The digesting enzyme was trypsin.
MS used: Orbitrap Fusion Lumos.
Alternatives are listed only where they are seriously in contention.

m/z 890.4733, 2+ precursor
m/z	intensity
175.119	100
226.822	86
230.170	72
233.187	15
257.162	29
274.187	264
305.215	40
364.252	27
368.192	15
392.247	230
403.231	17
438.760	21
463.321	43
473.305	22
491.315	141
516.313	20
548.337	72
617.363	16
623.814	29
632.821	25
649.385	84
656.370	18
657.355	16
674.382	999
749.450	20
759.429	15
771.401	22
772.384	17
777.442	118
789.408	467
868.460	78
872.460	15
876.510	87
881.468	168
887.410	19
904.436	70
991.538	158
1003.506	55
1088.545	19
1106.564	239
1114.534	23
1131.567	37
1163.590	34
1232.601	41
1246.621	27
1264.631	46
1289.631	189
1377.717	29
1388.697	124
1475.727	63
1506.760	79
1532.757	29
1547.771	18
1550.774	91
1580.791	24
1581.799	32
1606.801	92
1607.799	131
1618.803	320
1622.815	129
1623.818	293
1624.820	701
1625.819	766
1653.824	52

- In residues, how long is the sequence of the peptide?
  It has 14 residues.

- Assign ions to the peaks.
  175.119,y1
257.162,y2-NH3
274.187,y2
305.215,whole tag
364.252,a1
392.247,b1
403.231,y3
463.321,a2
473.305,b2-H2O
491.315,b2
516.313,y4
548.337,b3
617.363,y5
649.385,b4
656.370,y6-H2O
657.355,y6-NH3
674.382,y6
749.450,a5
759.429,b5-H2O
771.401,y7-H2O
772.384,y7-NH3
777.442,b5
789.408,y7
876.510,b6
881.468,prec-H2O++
887.410,y8-NH3
904.436,y8
991.538,b7
1003.506,y9
1088.545,b8-H2O
1106.564,b8
1114.534,y10-NH3
1131.567,y10
1163.590,b9
1232.601,y11
1246.621,b10-H2O
1264.631,b10
1289.631,y12
1377.717,b11
1388.697,y13
1506.760,b12

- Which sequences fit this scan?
  [+304.2071]-SVGTQVDDGTLEVR (confident, 99%)

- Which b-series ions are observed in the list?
  b1, b2, b3, b4, b5, b6, b7, b8, b9, b10, b11 and b12.

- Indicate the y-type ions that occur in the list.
  y1, y2, y3, y4, y5, y6, y7, y8, y9, y10, y11, y12 and y13.

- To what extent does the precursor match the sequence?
  Taking 890.4740 as the calculated m/z, the error equals -0.8 ppm.